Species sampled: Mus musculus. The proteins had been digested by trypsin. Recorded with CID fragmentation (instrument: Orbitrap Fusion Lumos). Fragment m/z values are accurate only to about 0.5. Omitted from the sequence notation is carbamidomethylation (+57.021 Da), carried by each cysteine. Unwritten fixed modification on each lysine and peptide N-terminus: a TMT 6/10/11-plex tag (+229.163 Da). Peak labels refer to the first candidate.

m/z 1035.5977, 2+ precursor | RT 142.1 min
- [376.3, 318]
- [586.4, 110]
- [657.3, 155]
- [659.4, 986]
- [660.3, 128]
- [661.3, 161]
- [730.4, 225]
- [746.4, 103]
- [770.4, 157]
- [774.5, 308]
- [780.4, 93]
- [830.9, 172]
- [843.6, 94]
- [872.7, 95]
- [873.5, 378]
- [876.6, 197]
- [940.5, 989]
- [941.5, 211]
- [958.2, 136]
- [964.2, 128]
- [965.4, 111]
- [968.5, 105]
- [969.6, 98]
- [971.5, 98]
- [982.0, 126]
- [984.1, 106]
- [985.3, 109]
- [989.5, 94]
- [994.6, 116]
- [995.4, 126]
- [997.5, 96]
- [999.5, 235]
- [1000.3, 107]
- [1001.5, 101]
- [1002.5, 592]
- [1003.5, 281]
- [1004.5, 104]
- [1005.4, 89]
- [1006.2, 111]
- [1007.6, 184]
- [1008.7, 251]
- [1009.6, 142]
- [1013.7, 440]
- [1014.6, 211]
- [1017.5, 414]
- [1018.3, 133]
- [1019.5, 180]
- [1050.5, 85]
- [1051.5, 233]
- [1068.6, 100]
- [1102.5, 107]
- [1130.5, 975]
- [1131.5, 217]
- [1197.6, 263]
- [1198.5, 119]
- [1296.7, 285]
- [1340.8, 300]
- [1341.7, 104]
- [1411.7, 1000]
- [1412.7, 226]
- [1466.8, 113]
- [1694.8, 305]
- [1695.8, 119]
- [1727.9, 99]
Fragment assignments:
y1 376.3
y4 659.4
y5 730.4
y6 843.6
y7 940.5
y8 1068.6
y9 1197.6
y10 1296.7
y12 1466.8
y15 1727.9
b5 661.3
b6 774.5
b7 873.5
b8 1002.5
b9 1130.5
b11 1340.8
b12 1411.7
b15 1694.8
y8-NH3 1051.5
b4-H2O 586.4
a6 746.4
a9 1102.5
y4 iso1 660.3
y7 iso1 941.5
b8 iso1 1003.5
b9 iso1 1131.5
y9 iso1 1198.5
b11 iso1 1341.7
b12 iso1 1412.7
b15 iso1 1695.8
Sequence: ISSSGIVEQPLAPADK
P(correct): 99%
PTMs: only the fixed ones
Intensity explained: 65%
Bonds covered: 11 of 15
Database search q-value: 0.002
Protein: Protein O-mannosyl-transferase TMTC3 (Tmtc3, Q8BRH0)
Location: 823-838
Observed mass: 2069.181 Da
Order not fixed by the main ion series: P13-D15